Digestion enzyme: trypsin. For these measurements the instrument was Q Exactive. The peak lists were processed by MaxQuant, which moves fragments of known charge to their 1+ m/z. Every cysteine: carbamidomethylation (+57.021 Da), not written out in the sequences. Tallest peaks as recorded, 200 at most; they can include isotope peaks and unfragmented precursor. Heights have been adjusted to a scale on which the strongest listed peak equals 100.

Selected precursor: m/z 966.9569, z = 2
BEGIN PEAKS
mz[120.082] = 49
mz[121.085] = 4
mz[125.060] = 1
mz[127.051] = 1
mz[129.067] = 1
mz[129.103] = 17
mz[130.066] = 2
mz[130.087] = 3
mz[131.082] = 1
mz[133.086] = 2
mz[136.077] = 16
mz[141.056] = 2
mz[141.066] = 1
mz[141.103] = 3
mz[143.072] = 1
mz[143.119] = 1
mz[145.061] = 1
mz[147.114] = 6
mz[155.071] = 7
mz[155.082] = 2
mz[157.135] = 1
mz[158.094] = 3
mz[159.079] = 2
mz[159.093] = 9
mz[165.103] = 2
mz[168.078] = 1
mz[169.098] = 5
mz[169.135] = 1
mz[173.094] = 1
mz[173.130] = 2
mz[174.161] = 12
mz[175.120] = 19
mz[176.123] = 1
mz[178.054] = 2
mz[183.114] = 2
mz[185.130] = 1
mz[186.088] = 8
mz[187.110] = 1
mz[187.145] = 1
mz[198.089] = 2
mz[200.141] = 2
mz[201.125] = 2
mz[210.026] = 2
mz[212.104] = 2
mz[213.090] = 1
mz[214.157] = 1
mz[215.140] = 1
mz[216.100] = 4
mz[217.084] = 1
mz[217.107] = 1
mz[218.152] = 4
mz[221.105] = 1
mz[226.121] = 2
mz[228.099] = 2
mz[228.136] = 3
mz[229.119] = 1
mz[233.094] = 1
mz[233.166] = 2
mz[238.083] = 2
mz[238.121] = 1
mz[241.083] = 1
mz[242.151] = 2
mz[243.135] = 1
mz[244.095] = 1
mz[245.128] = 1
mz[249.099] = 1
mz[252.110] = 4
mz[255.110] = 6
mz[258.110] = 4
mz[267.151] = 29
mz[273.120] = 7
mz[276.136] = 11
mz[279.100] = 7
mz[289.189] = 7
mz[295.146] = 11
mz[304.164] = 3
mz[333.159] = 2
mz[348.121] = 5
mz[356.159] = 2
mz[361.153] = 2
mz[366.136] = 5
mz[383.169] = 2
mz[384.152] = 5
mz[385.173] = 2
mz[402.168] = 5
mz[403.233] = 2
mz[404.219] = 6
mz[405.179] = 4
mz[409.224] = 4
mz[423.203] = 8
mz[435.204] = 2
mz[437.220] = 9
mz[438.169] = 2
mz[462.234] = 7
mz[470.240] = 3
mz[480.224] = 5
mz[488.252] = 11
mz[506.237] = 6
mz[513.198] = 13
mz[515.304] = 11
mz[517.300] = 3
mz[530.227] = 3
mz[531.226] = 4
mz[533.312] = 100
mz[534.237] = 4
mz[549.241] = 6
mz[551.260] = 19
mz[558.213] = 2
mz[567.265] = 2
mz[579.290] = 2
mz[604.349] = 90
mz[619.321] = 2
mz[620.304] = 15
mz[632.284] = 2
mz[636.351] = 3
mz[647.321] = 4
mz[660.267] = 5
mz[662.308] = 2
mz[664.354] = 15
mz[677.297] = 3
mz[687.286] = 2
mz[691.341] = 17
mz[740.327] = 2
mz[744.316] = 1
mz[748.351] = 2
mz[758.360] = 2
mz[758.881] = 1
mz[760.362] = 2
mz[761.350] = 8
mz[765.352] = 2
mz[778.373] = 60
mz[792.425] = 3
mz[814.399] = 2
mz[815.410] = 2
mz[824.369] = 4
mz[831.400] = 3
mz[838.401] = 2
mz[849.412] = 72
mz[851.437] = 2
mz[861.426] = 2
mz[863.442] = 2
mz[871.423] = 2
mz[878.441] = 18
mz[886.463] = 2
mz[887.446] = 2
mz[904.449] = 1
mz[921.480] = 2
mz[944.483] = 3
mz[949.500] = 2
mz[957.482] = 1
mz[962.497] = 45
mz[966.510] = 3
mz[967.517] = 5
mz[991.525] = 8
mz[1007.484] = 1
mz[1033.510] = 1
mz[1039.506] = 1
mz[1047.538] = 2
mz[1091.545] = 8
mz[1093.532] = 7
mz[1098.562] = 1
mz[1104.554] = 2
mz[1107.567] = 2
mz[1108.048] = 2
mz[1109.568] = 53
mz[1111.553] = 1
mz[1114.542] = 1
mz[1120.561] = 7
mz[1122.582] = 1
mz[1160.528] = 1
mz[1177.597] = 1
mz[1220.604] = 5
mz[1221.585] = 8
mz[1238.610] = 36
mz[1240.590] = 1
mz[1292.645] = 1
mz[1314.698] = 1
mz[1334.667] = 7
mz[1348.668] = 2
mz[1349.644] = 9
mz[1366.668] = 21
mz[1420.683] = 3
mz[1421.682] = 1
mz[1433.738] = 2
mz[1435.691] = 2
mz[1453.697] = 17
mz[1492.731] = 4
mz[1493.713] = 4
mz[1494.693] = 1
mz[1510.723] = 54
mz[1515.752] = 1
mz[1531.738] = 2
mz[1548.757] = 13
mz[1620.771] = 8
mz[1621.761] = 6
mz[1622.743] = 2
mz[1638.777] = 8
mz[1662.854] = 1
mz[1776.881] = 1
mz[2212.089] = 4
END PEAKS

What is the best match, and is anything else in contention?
{"FFQGSQEFLASASASAER": "very strong, 99%"}

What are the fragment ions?
imm(F) (120.082), imm(F) 13C (121.085), GS-H2O internal (127.051), AS-CO internal (131.082), AS-H2O internal (141.066), GS internal (145.061), LA-CO internal (157.135), y1-NH3 (158.094), AS internal (159.079), y1 (175.120), y1 13C (176.123), LA internal (185.130), QG internal (186.088), SQ-H2O internal (198.089), SQ internal (216.100), QGS-H2O internal (255.110), QE internal (258.110), a2 (267.151), QGS internal (273.120), FQ internal (276.136), b2 (295.146), y2 (304.164), FQG internal (333.159), QEF internal (405.179), b3 (423.203), y4 (462.234), b4 (480.224), b5 (567.265), y6 (620.304), y7 (691.341), y8-H2O (760.362), y8-NH3 (761.350), y8 (778.373), b7 (824.369), y9-H2O (831.400), y9 (849.412), y10-H2O (944.483), y10 (962.497), y11 (1109.568), y12-H2O (1220.604), y12-NH3 (1221.585), y12 (1238.610), y13-H2O (1348.668), y13-NH3 (1349.644), y13 (1366.668), y14-H2O (1435.691), y14 (1453.697), y15 (1510.723), y16-H2O (1620.771), y16-H2O 13C (1621.761), y16 (1638.777)

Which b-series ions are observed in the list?
b2, b3, b4, b5 and b7.

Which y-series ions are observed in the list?
y1, y2, y4, y6, y7, y8, y9, y10, y11, y12, y13, y14, y15 and y16.

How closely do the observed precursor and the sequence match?
Computed m/z 966.9580, giving -1.1 ppm error.